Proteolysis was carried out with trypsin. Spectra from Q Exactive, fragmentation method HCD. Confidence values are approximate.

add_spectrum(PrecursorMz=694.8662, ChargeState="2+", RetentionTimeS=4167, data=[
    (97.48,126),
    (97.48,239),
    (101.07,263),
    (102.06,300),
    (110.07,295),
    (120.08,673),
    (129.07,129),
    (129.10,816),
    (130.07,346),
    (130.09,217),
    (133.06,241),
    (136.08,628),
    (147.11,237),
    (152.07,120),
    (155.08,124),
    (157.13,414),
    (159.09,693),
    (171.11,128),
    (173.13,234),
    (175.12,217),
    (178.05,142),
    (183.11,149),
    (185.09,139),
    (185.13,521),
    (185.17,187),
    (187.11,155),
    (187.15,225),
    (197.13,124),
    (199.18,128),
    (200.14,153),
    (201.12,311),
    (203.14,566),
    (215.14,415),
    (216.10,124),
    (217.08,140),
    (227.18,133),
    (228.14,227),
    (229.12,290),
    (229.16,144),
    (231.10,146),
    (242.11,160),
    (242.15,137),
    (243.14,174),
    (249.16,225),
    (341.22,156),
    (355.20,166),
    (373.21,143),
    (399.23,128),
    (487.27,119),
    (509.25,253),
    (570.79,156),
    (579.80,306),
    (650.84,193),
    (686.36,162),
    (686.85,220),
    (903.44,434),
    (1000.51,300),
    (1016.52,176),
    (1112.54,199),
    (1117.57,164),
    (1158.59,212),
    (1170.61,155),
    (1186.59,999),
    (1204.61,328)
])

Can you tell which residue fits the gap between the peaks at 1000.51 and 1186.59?
The interval measures 186.08 and matches tryptophan (W), residue mass 186.08.

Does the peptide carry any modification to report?
None.

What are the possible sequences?
IASTIGRDEGWLA
Reliability: 99%

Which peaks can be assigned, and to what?
E immonium 102.06; a2 157.13; W immonium 159.09; b2 185.13; y2 203.14; b4-H2O 355.20; b4 373.21; precursor-NH3 2+ 686.36; y8 903.44; b10 1000.51; y9 1016.52; y10 1117.57; b11 1186.59; y11 1204.61

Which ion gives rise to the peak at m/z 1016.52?
That peak, m/z 1016.52, is y9: the last 9 residues (IGRDEGWLA), charge 1+.